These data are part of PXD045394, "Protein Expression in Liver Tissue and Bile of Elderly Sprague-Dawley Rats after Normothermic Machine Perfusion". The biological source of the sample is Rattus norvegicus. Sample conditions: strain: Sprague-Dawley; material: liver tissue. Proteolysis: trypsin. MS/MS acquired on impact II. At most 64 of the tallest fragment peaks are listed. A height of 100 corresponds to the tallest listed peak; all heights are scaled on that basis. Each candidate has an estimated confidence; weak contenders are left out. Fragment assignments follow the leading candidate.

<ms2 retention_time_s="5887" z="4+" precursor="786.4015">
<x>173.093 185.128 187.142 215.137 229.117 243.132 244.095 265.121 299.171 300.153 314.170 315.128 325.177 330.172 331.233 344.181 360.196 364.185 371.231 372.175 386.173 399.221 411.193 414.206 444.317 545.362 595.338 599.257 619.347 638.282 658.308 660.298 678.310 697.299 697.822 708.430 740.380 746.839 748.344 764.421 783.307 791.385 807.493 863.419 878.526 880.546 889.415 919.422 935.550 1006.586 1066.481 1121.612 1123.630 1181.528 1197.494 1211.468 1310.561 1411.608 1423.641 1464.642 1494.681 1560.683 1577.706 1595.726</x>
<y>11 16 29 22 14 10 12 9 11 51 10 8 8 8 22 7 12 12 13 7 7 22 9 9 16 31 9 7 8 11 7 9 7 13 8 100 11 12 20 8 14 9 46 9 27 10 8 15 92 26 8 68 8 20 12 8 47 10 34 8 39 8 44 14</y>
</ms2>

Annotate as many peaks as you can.
331.233: y_3 +ALK
444.317: y_4 +L
545.362: y_5 +T
708.430: y_6 +Y
807.493: y_7 +V
878.526: y_8 +A
935.550: y_9 +G
1006.586: y_10 +A
1121.612: y_11 +D
185.128: b_2 +LA
300.153: b_3 +D
399.221: b_4 +V
1181.528: b_10
1310.561: b_11 +E
1423.641: b_12 +L
1494.681: b_13 +A
1595.726: b_14 +T
919.422: b_16++ +IE
1577.706: b_14-H2O
187.142: internal-TI-CO
215.137: internal-TI
229.117: internal-LD
243.132: internal-EL
299.171: internal-AGAV
314.170: internal-ELA
315.128: internal-DAGA
344.181: internal-TIE
364.185: internal-VYT
372.175: internal-EEL

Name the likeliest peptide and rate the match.
LADVMEQHQEELATIEALDAGAVYTLALK (confidence 99%)

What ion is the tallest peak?
Peak at m/z 708.430, assigned y_6: the last 6 residues (YTLALK), charge 1+.

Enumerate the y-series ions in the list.
y3, y4, y5, y6, y7, y8, y9, y10 and y11.